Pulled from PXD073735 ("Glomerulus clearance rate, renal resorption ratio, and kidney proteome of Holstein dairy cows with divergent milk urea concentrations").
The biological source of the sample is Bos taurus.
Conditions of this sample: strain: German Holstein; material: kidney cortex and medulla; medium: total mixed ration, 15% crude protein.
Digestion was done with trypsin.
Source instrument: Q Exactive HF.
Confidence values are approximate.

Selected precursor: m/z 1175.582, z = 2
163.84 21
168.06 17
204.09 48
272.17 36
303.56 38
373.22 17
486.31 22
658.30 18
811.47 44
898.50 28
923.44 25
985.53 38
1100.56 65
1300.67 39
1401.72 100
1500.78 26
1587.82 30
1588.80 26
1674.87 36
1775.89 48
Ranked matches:
* SSEASLTSSVTSLDSSPVELTPR	very high
Modified residues: none
Calculated mass: 2349.1547 Da
Explained intensity: 76%
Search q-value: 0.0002
Source protein: 5'-AMP-activated protein kinase catalytic subunit alpha-1 (PRKAA1, A0AAA9T3X0)
Species: Bos taurus
Measured neutral mass: 2349.149 Da
Residues the ladder does not order: S1-L6, S12-L13, P17-E19, P22-R23
Assigned peaks: 272.17 y2, 373.22 y3, 486.31 y4, 811.47 y7, 898.50 y8, 985.53 y9, 1100.56 y10, 1300.67 y12, 1401.72 y13, 1500.78 y14, 1587.82 y15, 1674.87 y16, 1775.89 y17, 658.30 b7-H2O